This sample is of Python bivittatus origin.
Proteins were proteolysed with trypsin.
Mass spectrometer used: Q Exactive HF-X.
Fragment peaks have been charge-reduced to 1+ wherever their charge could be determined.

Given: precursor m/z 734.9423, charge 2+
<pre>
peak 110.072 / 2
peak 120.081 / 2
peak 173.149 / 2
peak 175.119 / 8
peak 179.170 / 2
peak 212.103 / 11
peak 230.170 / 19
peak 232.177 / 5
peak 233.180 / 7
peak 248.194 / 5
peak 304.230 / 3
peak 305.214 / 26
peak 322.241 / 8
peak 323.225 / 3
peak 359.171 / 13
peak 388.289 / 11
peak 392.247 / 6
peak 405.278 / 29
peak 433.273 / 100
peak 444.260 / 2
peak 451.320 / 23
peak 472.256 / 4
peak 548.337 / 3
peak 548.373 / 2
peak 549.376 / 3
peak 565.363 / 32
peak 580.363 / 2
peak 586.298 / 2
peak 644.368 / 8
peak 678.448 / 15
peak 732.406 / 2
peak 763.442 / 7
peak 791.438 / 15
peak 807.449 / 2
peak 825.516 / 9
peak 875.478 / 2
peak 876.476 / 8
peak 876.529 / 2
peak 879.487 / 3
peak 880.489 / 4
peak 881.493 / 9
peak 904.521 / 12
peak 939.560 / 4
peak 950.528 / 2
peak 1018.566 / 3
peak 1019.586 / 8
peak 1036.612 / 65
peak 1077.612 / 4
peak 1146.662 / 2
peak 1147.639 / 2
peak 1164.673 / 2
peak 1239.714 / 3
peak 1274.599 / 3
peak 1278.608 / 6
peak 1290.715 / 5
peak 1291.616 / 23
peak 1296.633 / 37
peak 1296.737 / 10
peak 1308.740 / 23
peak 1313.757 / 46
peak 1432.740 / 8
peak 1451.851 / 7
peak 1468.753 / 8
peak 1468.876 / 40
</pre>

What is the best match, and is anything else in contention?
(+304.21)-QPNFINK(+304.21) (99%)

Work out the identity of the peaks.
120.081	imm. F
212.103	int(PN)
305.214	intact tag
359.171	int(PNF)
405.278	a1
433.273	b1
451.320	y1
472.256	int(PNFI)
548.337	y2-NH3
565.363	y2
586.298	int(PNFIN)
644.368	b3
678.448	y3
763.442	a4
791.438	b4
825.516	y4
876.529	a5
904.521	b5
939.560	y5
1018.566	b6
1019.586	y6-NH3
1036.612	y6
1468.876	prec